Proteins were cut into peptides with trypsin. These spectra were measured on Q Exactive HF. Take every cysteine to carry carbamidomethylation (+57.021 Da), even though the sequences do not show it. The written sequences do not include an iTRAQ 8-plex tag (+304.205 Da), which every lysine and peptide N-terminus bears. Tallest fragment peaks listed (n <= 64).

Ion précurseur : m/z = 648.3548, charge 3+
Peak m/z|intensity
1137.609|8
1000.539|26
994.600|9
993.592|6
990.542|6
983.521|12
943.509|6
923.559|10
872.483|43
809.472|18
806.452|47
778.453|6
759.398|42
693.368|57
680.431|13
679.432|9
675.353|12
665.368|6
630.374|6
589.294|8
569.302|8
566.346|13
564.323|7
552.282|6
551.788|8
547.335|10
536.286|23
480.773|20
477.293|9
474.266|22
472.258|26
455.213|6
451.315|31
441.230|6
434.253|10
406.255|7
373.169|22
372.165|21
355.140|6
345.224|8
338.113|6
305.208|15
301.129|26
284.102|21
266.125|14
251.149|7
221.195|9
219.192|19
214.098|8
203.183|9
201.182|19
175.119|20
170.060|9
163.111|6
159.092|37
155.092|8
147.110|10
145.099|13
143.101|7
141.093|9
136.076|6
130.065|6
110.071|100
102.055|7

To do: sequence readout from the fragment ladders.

A neutral mass of 1942.043 Da follows from the precursor at m/z 648.3548 with charge 3+.

Reading the y ions from the C-terminus, with water plus a proton (19.018) as the start:
y1 175.119: +156.101 = R
y3 345.224: +170.105 = tentatively A + V, or G + L/I, order unknown
y4 474.266: +129.042 = E
y5 589.294: +115.028 = D
y7 759.398: +170.104 = tentatively A + V, or G + L/I, order unknown
y8 872.483: +113.085 = L/I
y9 1000.539: +128.056 = Q
y10 1137.609: +137.070 = H
Final y -> MH+: 805.44 = a gap that this step does not resolve

b ions: N-terminus first, starting mass one proton (1.007):
b1 406.255: +405.248 = T with the terminal +304.21
b2 477.293: +71.038 = A
b3 564.323: +87.030 = S
b4 693.368: +129.045 = E
b5 806.452: +113.084 = L/I
b6 943.509: +137.057 = H

Together the steps give TASELHQL<170.104>DE<170.105>R, with each open stretch written as its mass. L is written for L/I.

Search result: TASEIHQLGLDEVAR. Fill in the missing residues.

170.104 Da is GL, whose residues add up to 170.106.
170.105 Da is VA, whose residues add up to 170.106.
The whole peptide comes to 1942.043 Da, against 1942.043 measured.

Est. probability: 0.99
Interpreted peaks:
110.071	immonium H
693.368	b4
806.452	b5
872.483	y8
759.398	y7
1000.539	y9
472.258	b6^2
536.286	b7^2
474.266	y4
175.119	y1
266.125	HQ internal
983.521	y9-NH3
675.353	b4-H2O
477.293	b2
589.294	y5
345.224	y3
569.302	y10^2
1137.609	y10
406.255	b1
564.323	b3
102.055	immonium E
251.149	IH internal
943.509	b6